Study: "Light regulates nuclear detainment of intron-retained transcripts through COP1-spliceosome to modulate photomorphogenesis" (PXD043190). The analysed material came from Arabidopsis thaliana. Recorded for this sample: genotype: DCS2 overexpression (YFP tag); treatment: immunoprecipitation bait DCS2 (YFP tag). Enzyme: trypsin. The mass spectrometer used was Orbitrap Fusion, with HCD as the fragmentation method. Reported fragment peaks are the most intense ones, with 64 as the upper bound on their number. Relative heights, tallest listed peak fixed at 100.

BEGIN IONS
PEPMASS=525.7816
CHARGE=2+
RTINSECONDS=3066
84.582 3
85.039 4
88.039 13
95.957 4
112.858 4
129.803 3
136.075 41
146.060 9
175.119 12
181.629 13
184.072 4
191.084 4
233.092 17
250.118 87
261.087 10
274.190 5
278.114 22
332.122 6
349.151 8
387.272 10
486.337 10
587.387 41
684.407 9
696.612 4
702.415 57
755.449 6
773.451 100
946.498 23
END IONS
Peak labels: 773.451 [y7+] | 250.118 [a2+] | 702.415 [y6+] | 136.075 [imm(Y)] | 587.387 [y5+] | 278.114 [b2+] | 88.039 [imm(D)] | 175.119 [y1+] | 387.272 [y3+] | 486.337 [y4+] | 261.087 [b2-NH3+] | 684.407 [y6-H2O+] | 349.151 [b3+] | 332.122 [b3-NH3+] | 274.190 [y2+]
Assignment: NYADTVLVR, probability 99%
Chemical formula: C46H75N13O15
Intensity explained: 82%